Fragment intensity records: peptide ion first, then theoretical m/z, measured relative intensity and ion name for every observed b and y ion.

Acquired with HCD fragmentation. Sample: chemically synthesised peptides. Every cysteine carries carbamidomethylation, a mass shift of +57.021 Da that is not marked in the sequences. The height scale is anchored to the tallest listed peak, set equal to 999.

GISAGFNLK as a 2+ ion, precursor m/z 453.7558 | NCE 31
(147.113, 79) [y_1+]; (171.113, 332) [b_2+]; (258.145, 42) [b_3+]; (260.197, 11) [y_2+]; (325.187, 19) [y_6++]; (368.703, 8) [y_7++]; (649.367, 174) [y_6+]; (736.399, 999) [y_7+]

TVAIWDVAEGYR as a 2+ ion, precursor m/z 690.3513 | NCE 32
(175.119, 77) [y_1+]; (201.123, 777) [b_2+]; (272.160, 999) [b_3+]; (338.182, 18) [y_2+]; (385.245, 85) [b_4+]; (395.204, 185) [y_3+]; (498.233, 28) [y_8++]; (524.246, 95) [y_4+]; (554.775, 4) [y_9++]; (571.324, 26) [b_5+]
(595.283, 243) [y_5+]; (686.351, 12) [b_6+]; (694.352, 392) [y_6+]; (785.419, 5) [b_7+]; (809.379, 466) [y_7+]; (995.458, 993) [y_8+]; (1108.542, 242) [y_9+]; (1179.579, 530) [y_10+]; (1278.648, 2) [y_11+]

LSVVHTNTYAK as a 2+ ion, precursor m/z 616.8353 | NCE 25
(147.113, 441) [y_1+]; (201.123, 182) [b_2+]; (218.150, 147) [y_2+]; (300.192, 345) [b_3+]; (381.213, 48) [y_3+]; (399.260, 150) [b_4+]; (417.709, 309) [y_7++]; (426.732, 15) [b_8++]; (467.243, 438) [y_8++]; (482.261, 27) [y_4+]
(508.264, 16) [b_9++]; (516.777, 554) [y_9++]; (536.319, 210) [b_5+]; (543.783, 33) [b_10++]; (560.293, 533) [y_10++]; (596.304, 129) [y_5+]; (637.367, 79) [b_6+]; (697.352, 441) [y_6+]; (834.410, 999) [y_7+]; (852.457, 73) [b_8+]
(933.479, 428) [y_8+]; (1015.521, 87) [b_9+]; (1032.547, 110) [y_9+]; (1086.558, 215) [b_10+]; (1119.579, 37) [y_10+]

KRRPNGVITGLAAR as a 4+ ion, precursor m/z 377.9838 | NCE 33
(159.100, 37) [y_3++]; (175.119, 871) [y_1+]; (215.642, 25) [y_4++]; (246.156, 323) [y_2+]; (285.203, 19) [b_2+]; (317.193, 999) [y_3+]; (355.214, 144) [b_6++]; (404.749, 525) [b_7++]; (430.277, 132) [y_4+]; (461.291, 253) [b_8++]
(487.299, 307) [y_5+]; (511.815, 45) [b_9++]; (540.325, 741) [b_10++]; (588.346, 64) [y_6+]; (596.867, 22) [b_11++]

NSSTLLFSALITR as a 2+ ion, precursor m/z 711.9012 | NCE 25
(175.119, 64) [y_1+]; (202.082, 313) [b_2+]; (276.167, 159) [y_2+]; (289.114, 51) [b_3+]; (389.251, 105) [y_3+]; (390.162, 54) [b_4+]; (502.335, 111) [y_4+]; (503.246, 178) [b_5+]; (573.372, 188) [y_5+]; (616.330, 164) [b_6+]
(660.404, 519) [y_6+]; (763.398, 105) [b_7+]; (807.472, 999) [y_7+]; (920.556, 931) [y_8+]; (921.468, 30) [b_9+]; (1033.641, 298) [y_9+]; (1134.688, 292) [y_10+]; (1221.720, 177) [y_11+]

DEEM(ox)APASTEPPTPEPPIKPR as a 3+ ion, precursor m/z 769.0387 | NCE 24
(175.119, 4) [y_1+]; (245.077, 104) [b_2+]; (272.172, 13) [y_2+]; (354.232, 85) [y_6++]; (374.119, 82) [b_3+]; (400.267, 6) [y_3+]; (467.279, 77) [y_8++]; (517.803, 3) [y_9++]; (521.155, 127) [b_4+]; (566.330, 11) [y_10++]
(592.192, 155) [b_5+]; (610.404, 6) [y_5+]; (614.856, 433) [y_11++]; (679.377, 21) [y_12++]; (689.245, 8) [b_6+]; (707.456, 55) [y_6+]; (729.901, 35) [y_13++]; (760.282, 11) [b_7+]; (773.417, 74) [y_14++]; (808.936, 40) [y_15++]
(836.499, 3) [y_7+]; (847.314, 13) [b_8+]; (857.462, 999) [y_16++]; (892.981, 306) [y_17++]; (933.552, 59) [y_8+]; (948.362, 7) [b_9+]; (966.498, 170) [y_18++]; (1031.020, 130) [y_19++]; (1034.599, 8) [y_9+]; (1077.404, 29) [b_10+]
(1131.652, 26) [y_10+]; (1228.705, 63) [y_11+]; (1372.557, 5) [b_13+]